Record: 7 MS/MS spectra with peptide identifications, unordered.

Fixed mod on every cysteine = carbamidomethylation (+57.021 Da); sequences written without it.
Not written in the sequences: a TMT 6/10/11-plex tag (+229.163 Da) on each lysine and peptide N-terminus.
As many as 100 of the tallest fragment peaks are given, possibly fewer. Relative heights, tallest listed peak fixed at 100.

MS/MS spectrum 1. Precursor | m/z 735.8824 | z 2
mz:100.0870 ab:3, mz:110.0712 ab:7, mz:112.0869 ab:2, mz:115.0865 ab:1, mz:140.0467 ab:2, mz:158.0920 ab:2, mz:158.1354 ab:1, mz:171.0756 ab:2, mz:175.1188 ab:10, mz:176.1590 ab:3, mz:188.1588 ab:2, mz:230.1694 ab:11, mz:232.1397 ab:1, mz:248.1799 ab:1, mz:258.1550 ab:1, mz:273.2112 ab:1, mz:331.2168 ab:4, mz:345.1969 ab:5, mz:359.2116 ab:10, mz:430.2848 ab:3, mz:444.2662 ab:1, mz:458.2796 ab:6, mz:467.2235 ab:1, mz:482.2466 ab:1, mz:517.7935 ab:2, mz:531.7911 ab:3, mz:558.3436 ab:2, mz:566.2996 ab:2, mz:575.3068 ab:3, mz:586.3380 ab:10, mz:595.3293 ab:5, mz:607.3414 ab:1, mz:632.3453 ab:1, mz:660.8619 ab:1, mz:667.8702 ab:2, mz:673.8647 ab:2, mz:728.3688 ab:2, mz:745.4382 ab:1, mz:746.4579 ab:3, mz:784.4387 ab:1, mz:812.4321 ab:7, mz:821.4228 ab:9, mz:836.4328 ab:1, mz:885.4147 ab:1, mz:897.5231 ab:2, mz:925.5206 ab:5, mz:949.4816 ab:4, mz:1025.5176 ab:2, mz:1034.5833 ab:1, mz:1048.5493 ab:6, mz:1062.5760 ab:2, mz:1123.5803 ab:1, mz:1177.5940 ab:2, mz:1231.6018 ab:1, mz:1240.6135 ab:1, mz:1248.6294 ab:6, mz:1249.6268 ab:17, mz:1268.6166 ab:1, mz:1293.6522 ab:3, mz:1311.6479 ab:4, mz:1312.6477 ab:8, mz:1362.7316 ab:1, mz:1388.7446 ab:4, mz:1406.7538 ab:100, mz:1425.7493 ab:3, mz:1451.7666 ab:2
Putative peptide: EVQPELHSM(+15.99)R (prob. 0.99)
Peak assignments: [(230.1694, "cleaved tag"), (586.3380, "b3+"), (359.2116, "b1+"), (175.1188, "y1+"), (821.4228, "y7-CH4SO+"), (812.4321, "b5+"), (110.0712, "imm H"), (458.2796, "b2+"), (1048.5493, "y9-CH4SO+"), (925.5206, "b6+"), (595.3293, "y5-CH4SO+"), (949.4816, "y8-CH4SO+"), (331.2168, "a1+"), (531.7911, "b7++"), (575.3068, "b8++"), (430.2848, "a2+"), (112.0869, "imm R-NH3"), (897.5231, "a6+"), (558.3436, "a3+"), (1062.5760, "b7+"), (566.2996, "b8-H2O++"), (158.0920, "y1-NH3+"), (885.4147, "y7+"), (1034.5833, "a7+"), (784.4387, "a5+"), (482.2466, "y4-CH4SO+"), (258.1550, "y2-CH4SO+"), (467.2235, "int ELHS")]

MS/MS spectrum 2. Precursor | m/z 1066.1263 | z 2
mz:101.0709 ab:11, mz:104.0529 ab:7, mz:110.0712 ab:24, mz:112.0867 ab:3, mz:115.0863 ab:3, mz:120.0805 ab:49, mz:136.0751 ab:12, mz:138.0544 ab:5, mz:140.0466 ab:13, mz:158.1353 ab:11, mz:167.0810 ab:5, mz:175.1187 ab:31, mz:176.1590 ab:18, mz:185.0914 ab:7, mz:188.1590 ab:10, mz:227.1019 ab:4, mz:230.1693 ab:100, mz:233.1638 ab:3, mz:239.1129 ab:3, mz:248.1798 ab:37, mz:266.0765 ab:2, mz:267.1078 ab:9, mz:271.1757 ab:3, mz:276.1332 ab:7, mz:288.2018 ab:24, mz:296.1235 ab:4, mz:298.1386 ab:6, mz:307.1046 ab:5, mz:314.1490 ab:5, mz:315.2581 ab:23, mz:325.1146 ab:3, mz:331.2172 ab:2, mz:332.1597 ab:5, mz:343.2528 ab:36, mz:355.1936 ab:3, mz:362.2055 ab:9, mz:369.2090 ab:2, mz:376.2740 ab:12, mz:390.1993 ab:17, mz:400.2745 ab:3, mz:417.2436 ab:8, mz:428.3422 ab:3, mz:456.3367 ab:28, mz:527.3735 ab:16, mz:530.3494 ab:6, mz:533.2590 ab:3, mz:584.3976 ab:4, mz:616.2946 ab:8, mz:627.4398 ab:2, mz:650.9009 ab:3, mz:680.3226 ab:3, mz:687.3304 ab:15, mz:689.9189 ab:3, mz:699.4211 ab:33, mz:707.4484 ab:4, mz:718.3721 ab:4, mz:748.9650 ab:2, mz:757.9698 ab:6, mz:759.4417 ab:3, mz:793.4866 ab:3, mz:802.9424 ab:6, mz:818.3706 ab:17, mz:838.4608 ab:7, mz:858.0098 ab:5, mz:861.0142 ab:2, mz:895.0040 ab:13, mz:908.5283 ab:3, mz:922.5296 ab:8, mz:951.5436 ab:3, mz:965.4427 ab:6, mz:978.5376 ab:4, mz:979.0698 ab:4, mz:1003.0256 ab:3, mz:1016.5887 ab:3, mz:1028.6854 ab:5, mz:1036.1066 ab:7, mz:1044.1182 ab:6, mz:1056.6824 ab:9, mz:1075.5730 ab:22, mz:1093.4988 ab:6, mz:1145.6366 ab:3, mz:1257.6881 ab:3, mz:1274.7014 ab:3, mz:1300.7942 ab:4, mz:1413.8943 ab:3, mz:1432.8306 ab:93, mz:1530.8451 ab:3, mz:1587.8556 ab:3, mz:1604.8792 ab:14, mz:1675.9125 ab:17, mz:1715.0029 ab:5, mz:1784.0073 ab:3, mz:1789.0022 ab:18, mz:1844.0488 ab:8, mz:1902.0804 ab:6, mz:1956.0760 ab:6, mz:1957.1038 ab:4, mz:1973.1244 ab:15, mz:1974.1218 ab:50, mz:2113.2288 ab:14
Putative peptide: ILAGDKPFITAEELR (prob. 0.99)
Peak assignments: [(230.1693, "cleaved tag"), (1432.8306, "y10+"), (120.0805, "imm F"), (343.2528, "b1+"), (699.4211, "b5+"), (175.1187, "y1+"), (456.3367, "b2+"), (288.2018, "y2+"), (315.2581, "a1+"), (1075.5730, "y9+"), (1789.0022, "y14+"), (1675.9125, "y13+"), (527.3735, "b3+"), (1604.8792, "y12+"), (895.0040, "y14++"), (362.2055, "int FIT"), (1056.6824, "b6+"), (417.2436, "y3+"), (1844.0488, "b13+"), (922.5296, "b13++"), (838.4608, "y13++"), (757.9698, "b10++"), (802.9424, "y12++"), (1028.6854, "a6+"), (1715.0029, "b12+"), (858.0098, "b12++"), (718.3721, "y6+"), (979.0698, "b14++"), (584.3976, "b4+"), (707.4484, "b9++"), (1300.7942, "b8+"), (1413.8943, "b9+"), (428.3422, "a2+"), (650.9009, "b8++"), (793.4866, "b11++"), (271.1757, "y2-NH3+"), (112.0867, "imm R-NH3"), (1587.8556, "y12-NH3+"), (748.9650, "b10-H2O++")]

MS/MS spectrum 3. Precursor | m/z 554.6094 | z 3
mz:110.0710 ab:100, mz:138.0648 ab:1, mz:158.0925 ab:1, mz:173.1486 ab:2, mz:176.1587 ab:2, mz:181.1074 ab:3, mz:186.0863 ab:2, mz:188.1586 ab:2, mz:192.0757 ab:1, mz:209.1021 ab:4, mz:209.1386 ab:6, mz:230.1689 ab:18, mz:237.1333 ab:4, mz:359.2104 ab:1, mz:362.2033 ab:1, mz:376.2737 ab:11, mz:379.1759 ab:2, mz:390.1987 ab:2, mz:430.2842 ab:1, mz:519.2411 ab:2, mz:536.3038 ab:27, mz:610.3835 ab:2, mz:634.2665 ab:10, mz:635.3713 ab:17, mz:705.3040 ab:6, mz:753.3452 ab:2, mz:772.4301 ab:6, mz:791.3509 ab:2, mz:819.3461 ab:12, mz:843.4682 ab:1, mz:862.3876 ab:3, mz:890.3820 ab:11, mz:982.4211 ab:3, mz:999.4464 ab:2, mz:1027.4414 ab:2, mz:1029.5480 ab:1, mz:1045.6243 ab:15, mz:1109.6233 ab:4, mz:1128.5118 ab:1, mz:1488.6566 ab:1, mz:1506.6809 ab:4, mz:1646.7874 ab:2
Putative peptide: CEDANAHVCK (prob. 0.99)
Peak assignments: [(110.0710, "imm H"), (536.3038, "y2+"), (230.1689, "cleaved tag"), (635.3713, "y3+"), (819.3461, "b5+"), (376.2737, "y1+"), (890.3820, "b6+"), (634.2665, "b3+"), (209.1386, "int HV-CO"), (705.3040, "b4+"), (772.4301, "y4+"), (209.1021, "int AH"), (237.1333, "int HV"), (862.3876, "a6+"), (181.1074, "int AH-CO"), (1027.4414, "b7+"), (519.2411, "b2+"), (390.1987, "b1+"), (999.4464, "a7+"), (186.0863, "int AN"), (791.3509, "a5+"), (843.4682, "y5+"), (158.0925, "int AN-CO"), (362.2033, "a1+")]

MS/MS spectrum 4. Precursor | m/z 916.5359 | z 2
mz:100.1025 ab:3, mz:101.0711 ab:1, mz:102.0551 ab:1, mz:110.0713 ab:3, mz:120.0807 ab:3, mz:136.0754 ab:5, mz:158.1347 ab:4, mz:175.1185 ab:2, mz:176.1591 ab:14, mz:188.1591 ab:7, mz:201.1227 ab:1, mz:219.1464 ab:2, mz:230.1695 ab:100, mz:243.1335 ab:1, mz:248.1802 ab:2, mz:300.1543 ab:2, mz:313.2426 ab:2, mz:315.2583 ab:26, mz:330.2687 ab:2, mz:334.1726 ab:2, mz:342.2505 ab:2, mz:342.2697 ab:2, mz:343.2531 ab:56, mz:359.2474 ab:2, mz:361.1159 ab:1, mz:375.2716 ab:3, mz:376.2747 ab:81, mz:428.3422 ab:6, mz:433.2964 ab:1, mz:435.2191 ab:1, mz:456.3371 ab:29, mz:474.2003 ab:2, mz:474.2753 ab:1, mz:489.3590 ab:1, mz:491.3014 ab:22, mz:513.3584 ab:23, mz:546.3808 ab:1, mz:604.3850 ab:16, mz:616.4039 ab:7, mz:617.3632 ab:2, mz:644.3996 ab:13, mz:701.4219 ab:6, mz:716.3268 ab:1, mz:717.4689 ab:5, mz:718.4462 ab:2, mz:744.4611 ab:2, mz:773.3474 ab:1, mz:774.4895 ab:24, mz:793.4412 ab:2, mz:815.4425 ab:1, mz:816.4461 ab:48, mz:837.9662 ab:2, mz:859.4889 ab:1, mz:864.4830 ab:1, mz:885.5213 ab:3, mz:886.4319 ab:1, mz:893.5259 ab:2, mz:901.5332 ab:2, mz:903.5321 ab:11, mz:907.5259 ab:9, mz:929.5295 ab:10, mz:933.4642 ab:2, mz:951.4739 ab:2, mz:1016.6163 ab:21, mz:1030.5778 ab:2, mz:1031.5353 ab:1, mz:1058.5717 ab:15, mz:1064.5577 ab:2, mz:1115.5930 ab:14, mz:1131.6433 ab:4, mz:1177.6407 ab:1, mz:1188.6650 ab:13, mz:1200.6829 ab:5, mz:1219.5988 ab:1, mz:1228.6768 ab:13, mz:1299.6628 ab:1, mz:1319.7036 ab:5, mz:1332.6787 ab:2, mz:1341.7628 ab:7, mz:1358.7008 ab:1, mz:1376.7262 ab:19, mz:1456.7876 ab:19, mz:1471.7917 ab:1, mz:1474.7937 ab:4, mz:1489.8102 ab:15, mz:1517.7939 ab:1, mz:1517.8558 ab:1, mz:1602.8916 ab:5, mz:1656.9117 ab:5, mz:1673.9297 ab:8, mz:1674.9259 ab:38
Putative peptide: LLGMGDIEGLIDK (prob. 0.99)
Peak assignments: [(230.1695, "cleaved tag"), (376.2747, "y1+"), (343.2531, "b1+"), (816.4461, "b6+"), (456.3371, "b2+"), (315.2583, "a1+"), (774.4895, "y5+"), (513.3584, "b3+"), (491.3014, "y2+"), (1016.6163, "y7+"), (1456.7876, "b12+"), (1376.7262, "y11+"), (604.3850, "y3+"), (1489.8102, "y12+"), (1058.5717, "b8+"), (1115.5930, "b9+"), (1228.6768, "b10+"), (1188.6650, "y9+"), (644.3996, "b4+"), (903.5321, "y6+"), (929.5295, "b7+"), (907.5259, "precursor-H2O++"), (1341.7628, "b11+"), (616.4039, "a4+"), (428.3422, "a2+"), (701.4219, "b5+"), (717.4689, "y4+"), (1319.7036, "y10+"), (1200.6829, "a10+"), (1131.6433, "y8+"), (885.5213, "y6-H2O+"), (1030.5778, "a8+"), (901.5332, "a7+"), (359.2474, "y1-NH3+"), (300.1543, "int IEG"), (1471.7917, "y12-H2O+"), (474.2753, "y2-NH3+"), (102.0551, "imm E"), (243.1335, "int IE"), (361.1159, "int GMGD")]

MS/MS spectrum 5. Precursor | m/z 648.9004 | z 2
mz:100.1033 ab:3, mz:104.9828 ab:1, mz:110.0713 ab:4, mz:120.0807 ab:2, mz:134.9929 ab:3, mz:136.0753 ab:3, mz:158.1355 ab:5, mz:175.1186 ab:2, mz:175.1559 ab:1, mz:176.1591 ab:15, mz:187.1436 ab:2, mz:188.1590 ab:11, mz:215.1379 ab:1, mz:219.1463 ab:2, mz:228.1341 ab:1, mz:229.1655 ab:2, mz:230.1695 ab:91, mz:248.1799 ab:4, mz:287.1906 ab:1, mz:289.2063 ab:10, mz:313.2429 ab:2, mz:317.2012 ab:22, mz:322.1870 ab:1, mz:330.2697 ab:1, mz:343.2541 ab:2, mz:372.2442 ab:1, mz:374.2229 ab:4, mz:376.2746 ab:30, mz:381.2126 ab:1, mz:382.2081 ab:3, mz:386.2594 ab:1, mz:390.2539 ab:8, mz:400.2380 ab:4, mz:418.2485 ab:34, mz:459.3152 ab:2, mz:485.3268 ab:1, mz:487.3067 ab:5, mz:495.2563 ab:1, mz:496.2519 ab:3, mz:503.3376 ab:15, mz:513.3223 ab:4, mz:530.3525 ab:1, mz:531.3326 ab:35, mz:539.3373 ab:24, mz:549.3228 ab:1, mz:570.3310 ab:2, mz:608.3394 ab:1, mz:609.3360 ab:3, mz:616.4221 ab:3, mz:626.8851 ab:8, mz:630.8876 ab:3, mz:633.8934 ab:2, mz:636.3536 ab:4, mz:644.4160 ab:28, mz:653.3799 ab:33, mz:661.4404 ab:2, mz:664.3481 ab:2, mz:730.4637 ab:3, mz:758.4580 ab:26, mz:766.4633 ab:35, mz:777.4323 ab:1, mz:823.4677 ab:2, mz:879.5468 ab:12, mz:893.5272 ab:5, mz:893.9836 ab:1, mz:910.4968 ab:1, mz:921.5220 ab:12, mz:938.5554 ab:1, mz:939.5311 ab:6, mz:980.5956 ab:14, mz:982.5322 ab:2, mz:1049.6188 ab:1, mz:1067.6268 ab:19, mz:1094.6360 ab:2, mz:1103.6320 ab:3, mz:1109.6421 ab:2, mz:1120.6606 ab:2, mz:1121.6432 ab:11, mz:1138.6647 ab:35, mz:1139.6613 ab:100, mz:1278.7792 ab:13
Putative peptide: STILNYK (prob. 0.99)
Peak assignments: [(230.1695, "cleaved tag"), (531.3326, "b3+"), (766.4633, "y4+"), (418.2485, "b2+"), (653.3799, "y3+"), (376.2746, "y1+"), (644.4160, "b4+"), (758.4580, "b5+"), (539.3373, "y2+"), (317.2012, "b1+"), (503.3376, "a3+"), (980.5956, "y6+"), (921.5220, "b6+"), (879.5468, "y5+"), (289.2063, "a1+"), (390.2539, "a2+"), (893.5272, "a6+"), (400.2380, "b2-H2O+"), (513.3223, "b3-H2O+"), (636.3536, "y3-NH3+"), (136.0753, "imm Y"), (730.4637, "a5+"), (616.4221, "a4+"), (187.1436, "int TI-CO"), (215.1379, "int TI"), (228.1341, "int LN")]

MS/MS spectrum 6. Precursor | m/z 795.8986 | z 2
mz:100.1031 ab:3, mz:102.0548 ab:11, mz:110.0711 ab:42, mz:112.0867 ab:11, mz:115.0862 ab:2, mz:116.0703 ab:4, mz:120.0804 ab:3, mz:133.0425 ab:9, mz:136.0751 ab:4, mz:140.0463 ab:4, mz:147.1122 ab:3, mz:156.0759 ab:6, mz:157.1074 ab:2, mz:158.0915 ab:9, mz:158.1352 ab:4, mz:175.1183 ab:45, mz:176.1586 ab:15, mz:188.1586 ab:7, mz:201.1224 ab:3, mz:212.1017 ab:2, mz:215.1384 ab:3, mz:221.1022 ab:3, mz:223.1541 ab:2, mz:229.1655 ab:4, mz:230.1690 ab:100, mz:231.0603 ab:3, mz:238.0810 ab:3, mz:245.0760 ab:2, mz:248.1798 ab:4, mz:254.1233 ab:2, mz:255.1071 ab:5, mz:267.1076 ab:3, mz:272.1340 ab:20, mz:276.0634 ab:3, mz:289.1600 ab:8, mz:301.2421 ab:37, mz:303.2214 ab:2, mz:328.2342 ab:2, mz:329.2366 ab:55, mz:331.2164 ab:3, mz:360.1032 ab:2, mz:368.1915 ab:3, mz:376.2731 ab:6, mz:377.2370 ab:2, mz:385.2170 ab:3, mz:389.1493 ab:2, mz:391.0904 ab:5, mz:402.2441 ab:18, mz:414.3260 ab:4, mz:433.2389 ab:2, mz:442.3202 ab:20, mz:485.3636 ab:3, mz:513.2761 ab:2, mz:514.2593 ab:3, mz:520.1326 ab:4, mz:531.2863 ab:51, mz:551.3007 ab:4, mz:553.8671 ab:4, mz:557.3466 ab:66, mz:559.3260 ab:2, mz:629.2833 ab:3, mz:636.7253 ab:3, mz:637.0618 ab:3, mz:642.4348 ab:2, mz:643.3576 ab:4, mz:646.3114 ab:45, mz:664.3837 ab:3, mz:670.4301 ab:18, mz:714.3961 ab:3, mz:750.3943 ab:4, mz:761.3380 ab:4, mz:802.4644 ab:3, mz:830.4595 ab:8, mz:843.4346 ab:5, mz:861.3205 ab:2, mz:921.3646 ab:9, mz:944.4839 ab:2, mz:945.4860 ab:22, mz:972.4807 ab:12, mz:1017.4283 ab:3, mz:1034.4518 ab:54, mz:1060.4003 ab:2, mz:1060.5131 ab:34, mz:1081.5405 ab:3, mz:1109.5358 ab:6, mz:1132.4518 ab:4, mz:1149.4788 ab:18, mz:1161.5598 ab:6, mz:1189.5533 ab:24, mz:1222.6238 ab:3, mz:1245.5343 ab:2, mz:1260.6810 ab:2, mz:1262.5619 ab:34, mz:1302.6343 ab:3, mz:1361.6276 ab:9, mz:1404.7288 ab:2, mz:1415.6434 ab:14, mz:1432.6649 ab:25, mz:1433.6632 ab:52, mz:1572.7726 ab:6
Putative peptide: VIDLCDDEINR (prob. 0.99)
Peak assignments: [(230.1690, "cleaved tag"), (557.3466, "b3+"), (329.2366, "b1+"), (1034.4518, "y8+"), (531.2863, "y4+"), (175.1183, "y1+"), (646.3114, "y5+"), (301.2421, "a1+"), (1060.5131, "b7+"), (1262.5619, "y10+"), (1189.5533, "b8+"), (945.4860, "b6+"), (442.3202, "b2+"), (272.1340, "y2-NH3+"), (670.4301, "b4+"), (1149.4788, "y9+"), (402.2441, "y3+"), (102.0548, "imm E"), (112.0867, "imm R-NH3"), (921.3646, "y7+"), (133.0425, "imm C(cam)"), (158.0915, "y1-NH3+"), (289.1600, "y2+"), (830.4595, "b5+"), (1161.5598, "a8+"), (391.0904, "int CDD"), (761.3380, "y6+"), (414.3260, "a2+"), (520.1326, "int CDDE"), (1132.4518, "y9-NH3+"), (1302.6343, "b9+"), (276.0634, "int CD"), (514.2593, "y4-NH3+"), (231.0603, "int DD"), (802.4644, "a5+"), (385.2170, "y3-NH3+"), (1017.4283, "y8-NH3+"), (629.2833, "y5-NH3+"), (245.0760, "int DE"), (513.2761, "y4-H2O+"), (360.1032, "int DDE"), (389.1493, "int DLC"), (1245.5343, "y10-NH3+"), (642.4348, "a4+"), (157.1074, "y1-H2O+")]

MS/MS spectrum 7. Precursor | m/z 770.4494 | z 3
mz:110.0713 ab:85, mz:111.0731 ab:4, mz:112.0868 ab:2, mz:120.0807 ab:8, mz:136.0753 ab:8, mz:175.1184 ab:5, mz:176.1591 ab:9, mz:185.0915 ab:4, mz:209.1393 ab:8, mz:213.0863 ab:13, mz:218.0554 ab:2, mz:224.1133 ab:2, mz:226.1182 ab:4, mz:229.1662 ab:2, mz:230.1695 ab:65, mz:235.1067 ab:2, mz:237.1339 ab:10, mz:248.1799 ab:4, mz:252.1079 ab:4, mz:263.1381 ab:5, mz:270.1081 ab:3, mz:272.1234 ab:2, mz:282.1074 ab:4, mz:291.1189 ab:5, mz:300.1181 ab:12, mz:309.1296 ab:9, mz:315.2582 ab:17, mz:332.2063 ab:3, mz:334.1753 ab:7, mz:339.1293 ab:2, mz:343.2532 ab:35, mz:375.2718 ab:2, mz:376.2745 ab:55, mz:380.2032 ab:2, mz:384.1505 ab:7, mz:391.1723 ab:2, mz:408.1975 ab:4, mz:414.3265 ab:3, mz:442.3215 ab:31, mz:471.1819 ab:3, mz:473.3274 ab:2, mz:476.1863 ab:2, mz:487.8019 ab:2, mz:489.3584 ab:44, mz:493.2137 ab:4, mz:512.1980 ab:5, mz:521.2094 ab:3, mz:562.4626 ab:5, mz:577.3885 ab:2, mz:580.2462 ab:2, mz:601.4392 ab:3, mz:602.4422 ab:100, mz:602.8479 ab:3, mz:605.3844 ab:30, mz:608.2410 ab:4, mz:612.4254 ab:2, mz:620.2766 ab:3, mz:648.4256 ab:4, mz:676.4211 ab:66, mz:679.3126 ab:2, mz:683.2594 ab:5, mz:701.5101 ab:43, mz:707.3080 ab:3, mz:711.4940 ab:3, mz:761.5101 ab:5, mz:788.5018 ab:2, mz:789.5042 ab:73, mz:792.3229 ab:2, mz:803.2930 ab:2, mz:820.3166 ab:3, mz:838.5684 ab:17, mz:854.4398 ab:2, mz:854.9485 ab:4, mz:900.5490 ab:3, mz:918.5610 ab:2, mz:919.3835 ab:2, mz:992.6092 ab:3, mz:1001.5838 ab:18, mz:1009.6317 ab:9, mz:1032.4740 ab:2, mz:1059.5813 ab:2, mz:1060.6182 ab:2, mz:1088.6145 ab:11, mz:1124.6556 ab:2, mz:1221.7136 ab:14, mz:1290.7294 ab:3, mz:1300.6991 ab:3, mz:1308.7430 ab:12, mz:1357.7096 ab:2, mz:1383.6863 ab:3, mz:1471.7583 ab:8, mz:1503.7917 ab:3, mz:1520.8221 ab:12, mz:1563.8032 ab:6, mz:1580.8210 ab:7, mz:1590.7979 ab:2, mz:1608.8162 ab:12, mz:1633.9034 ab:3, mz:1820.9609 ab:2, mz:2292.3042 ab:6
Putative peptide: IVYALPDSPDGNHVLLK (prob. 0.99)
Peak assignments: [(602.4422, "y3+"), (110.0713, "imm H"), (789.5042, "b5+"), (676.4211, "b4+"), (230.1695, "cleaved tag"), (376.2745, "y1+"), (489.3584, "y2+"), (701.5101, "y4+"), (343.2532, "b1+"), (442.3215, "b2+"), (605.3844, "b3+"), (1001.5838, "b7+"), (315.2582, "a1+"), (838.5684, "y5+"), (1221.7136, "y9+"), (213.0863, "int PD"), (1308.7430, "y10+"), (1608.8162, "b13+"), (300.1181, "int PDS"), (1520.8221, "y12+"), (1088.6145, "b8+"), (237.1339, "int HV"), (1009.6317, "y7+"), (309.1296, "int GNH"), (1471.7583, "b12+"), (209.1393, "int HV-CO"), (136.0753, "imm Y"), (334.1753, "int VYA"), (1580.8210, "a13+"), (384.1505, "int PDGN"), (761.5101, "a5+"), (512.1980, "int PDSPD"), (263.1381, "int VY"), (282.1074, "int PDS-H2O"), (111.0731, "imm H isotope"), (185.0915, "int SP"), (408.1975, "int GNHV"), (252.1079, "int NH"), (648.4256, "a4+"), (602.8479, "y9-NH3++"), (414.3265, "a2+"), (1300.6991, "b10+"), (1503.7917, "y12-NH3+"), (270.1081, "int PDG"), (1290.7294, "y10-H2O+"), (1633.9034, "y13+"), (992.6092, "y7-NH3+"), (620.2766, "int PDGNHV"), (521.2094, "int PDGNH"), (224.1133, "int NH-CO"), (577.3885, "a3+"), (1820.9609, "b15+"), (1357.7096, "b11+"), (854.4398, "b14++"), (1124.6556, "y8+"), (235.1067, "int YA"), (1590.7979, "b13-H2O+"), (1060.6182, "a8+")]

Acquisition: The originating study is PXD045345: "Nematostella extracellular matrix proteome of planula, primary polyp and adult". This one is from Nematostella vectensis. Protease: trypsin. For these measurements the instrument was Q Exactive.